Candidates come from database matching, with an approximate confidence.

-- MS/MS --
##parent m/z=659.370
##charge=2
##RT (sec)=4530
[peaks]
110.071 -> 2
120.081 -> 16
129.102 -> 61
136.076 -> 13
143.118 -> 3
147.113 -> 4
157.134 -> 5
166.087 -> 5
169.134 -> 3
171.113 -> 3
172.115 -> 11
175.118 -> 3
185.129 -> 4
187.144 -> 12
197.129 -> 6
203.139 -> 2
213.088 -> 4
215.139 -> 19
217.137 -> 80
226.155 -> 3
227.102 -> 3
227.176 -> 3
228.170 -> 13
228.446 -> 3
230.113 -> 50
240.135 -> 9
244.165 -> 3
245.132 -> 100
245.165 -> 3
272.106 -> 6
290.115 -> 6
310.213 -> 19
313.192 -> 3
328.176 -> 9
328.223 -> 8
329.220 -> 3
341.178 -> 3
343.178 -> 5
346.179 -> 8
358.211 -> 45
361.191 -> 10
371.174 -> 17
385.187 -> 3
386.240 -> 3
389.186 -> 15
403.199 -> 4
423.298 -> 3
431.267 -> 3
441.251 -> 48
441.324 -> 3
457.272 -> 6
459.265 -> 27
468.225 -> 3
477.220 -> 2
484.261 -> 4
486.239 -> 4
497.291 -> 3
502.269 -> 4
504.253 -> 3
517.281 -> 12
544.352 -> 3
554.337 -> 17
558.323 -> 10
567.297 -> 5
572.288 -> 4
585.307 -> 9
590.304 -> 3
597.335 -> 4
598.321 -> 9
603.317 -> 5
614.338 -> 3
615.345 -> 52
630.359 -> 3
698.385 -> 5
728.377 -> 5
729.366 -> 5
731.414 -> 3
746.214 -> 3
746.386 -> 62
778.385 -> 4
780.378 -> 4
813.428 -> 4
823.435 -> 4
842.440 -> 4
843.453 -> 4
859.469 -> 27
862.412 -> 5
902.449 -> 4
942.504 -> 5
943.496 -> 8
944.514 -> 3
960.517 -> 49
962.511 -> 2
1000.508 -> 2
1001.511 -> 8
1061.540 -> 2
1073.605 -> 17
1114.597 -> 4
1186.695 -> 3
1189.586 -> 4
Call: MLITIMGTVKPN (0.99)
Formula: C58H104N14O16S2
Theoretical neutral mass: 1316.7196 Da
Matched intensity: 69%
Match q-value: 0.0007
Neutral mass: 1316.725 Da
Specificity: one end was not made by the enzyme
Marked peaks: IT-CO internal 187.14, IT-H2O internal 197.13, y2-NH3 213.09, IT internal 215.14, a2 217.14, KP internal 226.16, LI internal 227.18, VK internal 228.17, y2 230.11, b2 245.13, MGT-H2O internal 272.11, MGT internal 290.12, LIT-H2O internal 310.21, LIT internal 328.22, TVK internal 329.22, y3-NH3 341.18, TIM internal 346.18, b3 358.21, GTVK internal 386.24, MGTV internal 389.19, TIMG internal 403.20, a4 431.27, b4-H2O 441.25, y4 457.27, b4 459.27, b5-H2O 554.34, y5 558.32, y6-H2O 597.34, y6-NH3 598.32, y6 615.35, y7-H2O 728.38, y7-NH3 729.37, y7 746.39, y8-NH3 842.44, b8-H2O 843.45, y8 859.47, b9-H2O 942.50, y9-NH3 943.50, b9 960.52, y10 1073.61, y11 1186.70

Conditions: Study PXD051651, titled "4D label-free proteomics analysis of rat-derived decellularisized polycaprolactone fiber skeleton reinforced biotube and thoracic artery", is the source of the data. The sample was taken from Rattus norvegicus. Sample conditions: material: decellularized polycaprolactone fiber reinforced biotube. Enzyme used for proteolysis: trypsin. Instrument used: Orbitrap Fusion. Fragmentation used: HCD.